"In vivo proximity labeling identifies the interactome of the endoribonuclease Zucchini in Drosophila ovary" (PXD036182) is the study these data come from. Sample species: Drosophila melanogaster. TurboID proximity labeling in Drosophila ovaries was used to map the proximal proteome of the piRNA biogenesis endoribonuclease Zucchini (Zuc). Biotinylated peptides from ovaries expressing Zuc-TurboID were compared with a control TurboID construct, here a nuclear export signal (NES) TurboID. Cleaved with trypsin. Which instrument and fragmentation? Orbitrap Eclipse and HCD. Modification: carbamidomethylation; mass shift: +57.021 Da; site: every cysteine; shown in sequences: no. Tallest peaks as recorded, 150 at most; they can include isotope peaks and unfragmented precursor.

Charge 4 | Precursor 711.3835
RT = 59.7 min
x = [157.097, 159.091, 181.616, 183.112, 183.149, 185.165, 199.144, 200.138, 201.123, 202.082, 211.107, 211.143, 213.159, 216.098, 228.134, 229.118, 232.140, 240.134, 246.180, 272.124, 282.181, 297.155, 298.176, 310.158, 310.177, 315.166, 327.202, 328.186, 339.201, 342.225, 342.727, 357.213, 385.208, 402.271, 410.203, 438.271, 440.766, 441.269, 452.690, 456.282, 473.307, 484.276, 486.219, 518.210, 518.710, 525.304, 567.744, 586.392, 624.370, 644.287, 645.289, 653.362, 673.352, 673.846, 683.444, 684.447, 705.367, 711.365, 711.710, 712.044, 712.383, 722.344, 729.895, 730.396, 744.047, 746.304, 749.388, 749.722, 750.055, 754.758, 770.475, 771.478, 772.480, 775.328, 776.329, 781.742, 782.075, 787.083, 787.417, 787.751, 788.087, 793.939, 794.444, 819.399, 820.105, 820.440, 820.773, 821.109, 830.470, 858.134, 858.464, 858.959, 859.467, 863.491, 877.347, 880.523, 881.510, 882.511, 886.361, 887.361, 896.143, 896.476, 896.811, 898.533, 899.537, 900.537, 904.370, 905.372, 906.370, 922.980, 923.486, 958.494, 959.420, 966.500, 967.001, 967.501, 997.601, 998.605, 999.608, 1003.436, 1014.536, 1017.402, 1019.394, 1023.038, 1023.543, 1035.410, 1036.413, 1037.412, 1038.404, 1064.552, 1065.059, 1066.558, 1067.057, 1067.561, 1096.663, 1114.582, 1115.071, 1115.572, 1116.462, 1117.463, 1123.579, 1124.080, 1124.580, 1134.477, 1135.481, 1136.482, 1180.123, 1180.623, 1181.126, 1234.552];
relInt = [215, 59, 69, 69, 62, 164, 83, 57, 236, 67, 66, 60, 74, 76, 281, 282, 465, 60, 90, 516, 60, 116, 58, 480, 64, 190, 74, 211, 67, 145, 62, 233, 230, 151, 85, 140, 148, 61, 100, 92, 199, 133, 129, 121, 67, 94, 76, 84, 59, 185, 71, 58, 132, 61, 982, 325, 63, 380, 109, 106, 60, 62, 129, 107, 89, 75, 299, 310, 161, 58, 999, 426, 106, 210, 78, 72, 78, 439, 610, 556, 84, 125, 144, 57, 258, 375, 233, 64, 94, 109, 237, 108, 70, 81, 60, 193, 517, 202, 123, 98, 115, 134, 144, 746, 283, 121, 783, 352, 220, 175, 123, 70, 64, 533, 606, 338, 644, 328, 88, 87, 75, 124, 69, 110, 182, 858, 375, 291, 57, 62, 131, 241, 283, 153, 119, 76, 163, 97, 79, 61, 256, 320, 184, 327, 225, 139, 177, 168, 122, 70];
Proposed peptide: GVDLVLNSLSEEKLQASIRCLGLN(deam)GR, probability 95%
Modifications: deamidation on N24
Mass error: +1.1 ppm
Explained intensity: 41%
Bond coverage: 14 of 25
Protein's organism: Drosophila melanogaster
Stretches of unproven order: G1-V2, Q15-N24, G25-R26
Interpreted peaks:
232.140: y2
673.352: y12^2
729.895: y13^2
793.939: y14^2
858.464: y15^2
922.980: y16^2
966.500: y17^2
1023.038: y18^2
1066.558: y19^2
1123.579: y20^2
749.388: y20^3
1180.123: y21^2
787.083: y21^3
820.105: y22^3
896.143: y24^3
157.097: b2
272.124: b3
385.208: b4
484.276: b5
1014.536: y18-NH3^2
1114.582: y20-H2O^2
1115.071: y20-NH3^2
357.213: a4
456.282: a5
297.155: internal-LNS-H2O
315.166: internal-LNS
327.202: internal-VLN
328.186: internal-VDL
441.269: internal-DLVL
730.396: y13^2 M+1
749.722: y20^3 M+1
750.055: y20^3 M+2
787.417: y21^3 M+1
787.751: y21^3 M+2
788.087: y21^3 M+3
794.444: y14^2 M+1
820.440: y22^3 M+1
820.773: y22^3 M+2
821.109: y22^3 M+3
858.959: y15^2 M+1
859.467: y15^2 M+2
896.476: y24^3 M+1
896.811: y24^3 M+2
923.486: y16^2 M+1
967.001: y17^2 M+1
967.501: y17^2 M+2
1023.543: y18^2 M+1
1067.057: y19^2 M+1
1067.561: y19^2 M+2
1115.572: y20-NH3^2 M+1
1124.080: y20^2 M+1
1124.580: y20^2 M+2
1180.623: y21^2 M+1
1181.126: y21^2 M+2